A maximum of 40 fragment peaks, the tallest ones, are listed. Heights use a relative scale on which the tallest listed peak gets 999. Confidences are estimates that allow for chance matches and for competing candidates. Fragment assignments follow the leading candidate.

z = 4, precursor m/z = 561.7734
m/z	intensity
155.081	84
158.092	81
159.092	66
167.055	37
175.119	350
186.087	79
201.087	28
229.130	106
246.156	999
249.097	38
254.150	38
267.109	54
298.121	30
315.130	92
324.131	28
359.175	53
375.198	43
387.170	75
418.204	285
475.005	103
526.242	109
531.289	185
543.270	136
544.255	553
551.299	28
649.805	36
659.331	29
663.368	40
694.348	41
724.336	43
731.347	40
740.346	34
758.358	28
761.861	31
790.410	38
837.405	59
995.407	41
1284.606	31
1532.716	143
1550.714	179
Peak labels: [(175.119, "y(1)"), (246.156, "y(2)"), (418.204, "y(4)"), (531.289, "y(5)"), (694.348, "y(6)"), (267.109, "b(2)"), (740.346, "b(12)^2+"), (1550.714, "b(13)"), (158.092, "y(1)-17"), (229.130, "y(2)-17"), (249.097, "b(2)-18"), (649.805, "b(11)-18^2+"), (731.347, "b(12)-18^2+"), (1532.716, "b(13)-18")]
Top candidate: EHSDKPLH[+57.0215]DISYAYLGDAR
Match confidence: 15%
Lower-ranked matches: EHSD[+57.0215]KPLHDISYAYLGDAR (5%); EHSDKPLHD[+57.0215]ISYAYLGDAR (5%); [+57.0215]-EHSDKPLHDISYAYLGDAR (5%)
These differ only in where the modification sits.

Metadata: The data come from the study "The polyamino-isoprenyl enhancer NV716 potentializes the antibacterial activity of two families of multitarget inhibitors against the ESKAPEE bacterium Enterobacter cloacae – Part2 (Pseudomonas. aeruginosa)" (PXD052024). Organism(s): Pseudomonas aeruginosa BWHPSA046. Sample details: strain: PAO1; material: total cell lysate; extract: streptavidin enrichment of desthiobiotin-clicked proteins. Cleaved with trypsin. The instrument used was Q Exactive Plus. Fragment peaks have been charge-reduced to 1+ wherever their charge could be determined.